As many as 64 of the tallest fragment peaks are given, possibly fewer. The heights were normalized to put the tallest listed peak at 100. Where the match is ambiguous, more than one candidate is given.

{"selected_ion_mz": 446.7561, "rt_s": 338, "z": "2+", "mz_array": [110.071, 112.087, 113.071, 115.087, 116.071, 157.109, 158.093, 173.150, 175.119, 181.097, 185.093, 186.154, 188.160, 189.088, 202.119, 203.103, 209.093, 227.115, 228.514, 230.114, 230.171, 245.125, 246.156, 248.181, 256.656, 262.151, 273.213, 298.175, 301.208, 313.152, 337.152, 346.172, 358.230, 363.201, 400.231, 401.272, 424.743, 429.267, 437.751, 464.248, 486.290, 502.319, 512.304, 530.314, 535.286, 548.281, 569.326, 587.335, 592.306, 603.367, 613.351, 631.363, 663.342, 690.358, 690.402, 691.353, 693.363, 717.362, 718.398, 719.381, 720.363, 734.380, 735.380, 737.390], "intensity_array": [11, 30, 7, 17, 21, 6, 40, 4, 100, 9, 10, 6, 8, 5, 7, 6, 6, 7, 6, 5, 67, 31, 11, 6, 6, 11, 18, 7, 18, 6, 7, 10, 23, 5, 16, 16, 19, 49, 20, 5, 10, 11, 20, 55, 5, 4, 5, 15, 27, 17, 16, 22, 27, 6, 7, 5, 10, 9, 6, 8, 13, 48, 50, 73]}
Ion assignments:
y1 +R 175.119
y2 +S 262.151
y3 +T 363.201
y4 +T 464.248
y5 +A 535.286
y6 +G 592.306
b1 +[TMT6plex]-A 301.208
b2 +G 358.230
b3 +A 429.267
b4 +T 530.314
b5 +T 631.363
b6 +S 718.398
y1-18 157.109
y1-17 158.093
y2-17 245.125
y3-17 346.172
b4-18 512.304
b5-18 613.351
a1 273.213
a3 401.272
a4 502.319
a5 603.367
a6 690.402
parent-18^2 437.751
int. TT-18 185.093
int. TS 189.088
int. TT 203.103
int. GAT 230.114
imm. R-17 112.087
cleaved tag 230.171
Matches:
- [TMT6plex]-AGATTSR: 0.99
Molecular formula: C33[13C]4H66N11[15N]O13
Calculated mass: 891.4977 Da
Mass error: -0.0 ppm
Explained intensity: 58%
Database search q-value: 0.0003
Precursor neutral mass: 891.498 Da
Residues the ladder does not order: none

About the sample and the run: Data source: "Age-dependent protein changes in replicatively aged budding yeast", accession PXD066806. Biological source: Saccharomyces cerevisiae. Sample details: strain: BY4743 (diploid); material: isolated nuclei. Proteins were proteolysed with trypsin. Mass spectrometer: Q Exactive.